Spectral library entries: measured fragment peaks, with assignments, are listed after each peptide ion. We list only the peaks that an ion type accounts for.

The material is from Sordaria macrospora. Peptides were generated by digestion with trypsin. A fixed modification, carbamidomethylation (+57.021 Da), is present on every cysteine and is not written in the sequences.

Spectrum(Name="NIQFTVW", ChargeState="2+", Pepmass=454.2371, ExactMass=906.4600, peak_list=[(72.081,504,"Imm-V"),(86.097,443,"Imm-L/I"),(101.071,148,"Imm-Q"),(120.081,140,"Imm-F"),(159.092,231,"Imm-W"),(200.139,358,"a2"),(205.097,999,"y1"),(228.134,238,"b2"),(242.150,98,"IQ internal"),(276.134,61,"QF internal"),(304.166,49,"y2"),(356.194,361,"b3"),(503.260,58,"b4")])
Chance of being right: 95%